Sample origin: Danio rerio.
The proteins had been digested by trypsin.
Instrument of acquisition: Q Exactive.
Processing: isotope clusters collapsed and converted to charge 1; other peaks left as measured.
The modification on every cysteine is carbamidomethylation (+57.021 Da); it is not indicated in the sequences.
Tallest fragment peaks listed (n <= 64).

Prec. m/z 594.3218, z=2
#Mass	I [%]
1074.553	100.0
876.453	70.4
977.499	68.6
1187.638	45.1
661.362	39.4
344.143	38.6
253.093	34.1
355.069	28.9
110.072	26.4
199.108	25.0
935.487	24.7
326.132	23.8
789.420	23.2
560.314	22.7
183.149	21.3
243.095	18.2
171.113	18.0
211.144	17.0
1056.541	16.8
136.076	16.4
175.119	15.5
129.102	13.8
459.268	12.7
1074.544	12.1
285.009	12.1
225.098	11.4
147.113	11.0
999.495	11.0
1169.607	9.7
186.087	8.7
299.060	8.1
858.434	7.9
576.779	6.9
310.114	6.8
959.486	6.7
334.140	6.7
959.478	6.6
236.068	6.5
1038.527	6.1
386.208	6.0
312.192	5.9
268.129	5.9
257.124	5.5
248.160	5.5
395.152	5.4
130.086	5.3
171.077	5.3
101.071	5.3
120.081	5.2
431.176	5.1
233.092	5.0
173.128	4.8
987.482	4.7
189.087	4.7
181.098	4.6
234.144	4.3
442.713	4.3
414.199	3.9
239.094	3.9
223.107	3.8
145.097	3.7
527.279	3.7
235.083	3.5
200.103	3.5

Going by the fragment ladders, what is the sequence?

The precursor's neutral mass is 1186.629 Da, given m/z 594.3218 and charge 2+.

y series, reading in from the C-terminus, initial value water plus a proton (19.018):
y1 175.119: +156.101 = R
y? 459.268: +284.149 = a gap (could be Q + R, in either order)
y? 560.314: +101.046 = T
y? 661.362: +101.048 = T
y? 789.420: +128.058 = Q
y? 876.453: +87.033 = S
y? 977.499: +101.046 = T
y? 1074.553: +97.054 = P
End of the y ladder to MH+: 113.08 = L/I

We read the b series from the N-terminus, starting from a proton (1.007):
b2 211.144: +210.137 = a gap (could be L/I + P, in either order)
b3 312.192: +101.048 = T
b5 527.279: +215.087 = a gap (could be N + T, or Q + S, in either order)

Together the steps give LPTSQTT<gap 284.149>R, with each open stretch written as its mass. Read L as L or I.

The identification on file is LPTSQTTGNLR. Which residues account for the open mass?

284.149 Da is GNL, whose residues add up to 284.148.
Peptide mass: 1186.631 Da (calculated).

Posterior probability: 99%
Interpreted peaks:
101.071	Imm-Q
171.077	TS-H2O internal
171.113	PT-CO internal
175.119	y1
181.098	PT-H2O internal
183.149	a2
189.087	TS internal
199.108	PT internal
211.144	b2
312.192	b3
386.208	y7-H2O(2+)
414.199	PTSQ internal
459.268	y4
527.279	b5
560.314	y5
661.362	y6
789.420	y7
858.434	y8-H2O
876.453	y8
959.486	y9-H2O
977.499	y9
1056.541	y10-H2O
1074.553	y10
1187.638	precursor